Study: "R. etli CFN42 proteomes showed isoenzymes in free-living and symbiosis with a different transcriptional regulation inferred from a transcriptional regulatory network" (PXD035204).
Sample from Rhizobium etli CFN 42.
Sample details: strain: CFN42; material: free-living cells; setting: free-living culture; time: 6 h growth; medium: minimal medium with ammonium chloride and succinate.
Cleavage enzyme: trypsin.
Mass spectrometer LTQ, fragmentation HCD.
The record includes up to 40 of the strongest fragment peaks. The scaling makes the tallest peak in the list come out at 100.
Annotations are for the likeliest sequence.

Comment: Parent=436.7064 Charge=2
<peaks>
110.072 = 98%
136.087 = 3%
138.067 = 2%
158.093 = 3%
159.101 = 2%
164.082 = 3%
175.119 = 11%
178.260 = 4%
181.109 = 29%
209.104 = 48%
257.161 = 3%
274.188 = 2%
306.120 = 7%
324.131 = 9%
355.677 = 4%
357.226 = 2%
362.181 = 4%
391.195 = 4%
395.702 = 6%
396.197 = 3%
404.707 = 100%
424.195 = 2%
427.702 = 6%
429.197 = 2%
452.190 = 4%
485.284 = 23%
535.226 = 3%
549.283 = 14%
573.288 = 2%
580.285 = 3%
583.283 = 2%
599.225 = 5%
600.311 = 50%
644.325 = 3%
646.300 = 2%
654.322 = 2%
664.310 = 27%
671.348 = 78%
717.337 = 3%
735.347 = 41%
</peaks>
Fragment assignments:
175.12 → y1
274.19 → y2
549.28 → y4
664.31 → y5
735.35 → y6
209.10 → b2
324.13 → b3
452.19 → b4
599.23 → b5
158.09 → y1-NH3
257.16 → y2-NH3
357.23 → y3-CH4SO
485.28 → y4-CH4SO
600.31 → y5-CH4SO
646.30 → y5-H2O
671.35 → y6-CH4SO
717.34 → y6-H2O
306.12 → b3-H2O
535.23 → b5-CH4SO
181.11 → a2
424.20 → a4
404.71 → p-CH4SO++
427.70 → p-H2O++
110.07 → Imm-H
Best candidate: HADQM[+15.9949]VR
Confidence: 0.99
Elemental formula: C34H57N13O12S
Mass error: +1.4 ppm
Explained intensity: 92%
Source protein: Large ribosomal subunit protein uL1 (rplA, Q2K9M7)
Precursor neutral mass: 871.398 Da